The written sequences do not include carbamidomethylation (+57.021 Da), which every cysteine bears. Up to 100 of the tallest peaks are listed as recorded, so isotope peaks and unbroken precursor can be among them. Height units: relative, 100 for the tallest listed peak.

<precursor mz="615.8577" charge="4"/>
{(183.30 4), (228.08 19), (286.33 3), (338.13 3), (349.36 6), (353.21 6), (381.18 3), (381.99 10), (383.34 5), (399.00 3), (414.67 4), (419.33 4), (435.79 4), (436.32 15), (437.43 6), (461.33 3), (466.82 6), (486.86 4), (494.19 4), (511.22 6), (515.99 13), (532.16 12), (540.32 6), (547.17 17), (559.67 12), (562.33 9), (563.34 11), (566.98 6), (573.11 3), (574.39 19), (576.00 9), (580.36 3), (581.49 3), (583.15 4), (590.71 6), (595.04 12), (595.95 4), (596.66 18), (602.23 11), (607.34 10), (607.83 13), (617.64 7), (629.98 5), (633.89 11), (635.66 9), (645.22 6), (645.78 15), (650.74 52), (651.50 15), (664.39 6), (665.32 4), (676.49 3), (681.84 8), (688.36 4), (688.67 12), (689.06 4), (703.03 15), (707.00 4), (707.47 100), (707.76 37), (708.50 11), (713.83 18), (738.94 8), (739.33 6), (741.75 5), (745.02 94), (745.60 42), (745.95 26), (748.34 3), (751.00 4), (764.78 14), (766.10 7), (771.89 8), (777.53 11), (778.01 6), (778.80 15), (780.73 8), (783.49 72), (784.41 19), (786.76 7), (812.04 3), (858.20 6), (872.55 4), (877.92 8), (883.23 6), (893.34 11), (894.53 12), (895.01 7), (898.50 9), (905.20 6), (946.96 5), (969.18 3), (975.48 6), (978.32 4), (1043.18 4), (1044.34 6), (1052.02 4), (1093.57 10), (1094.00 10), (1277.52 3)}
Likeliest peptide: not identified

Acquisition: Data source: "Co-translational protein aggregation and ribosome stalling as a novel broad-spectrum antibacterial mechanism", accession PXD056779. In terms of species, the sample is from Escherichia coli. Recorded for this sample: material: cells. Protein cleavage by trypsin. Analysis was carried out on LTQ Orbitrap Elite. Fragment masses are of low resolution, good to about 0.5 m/z.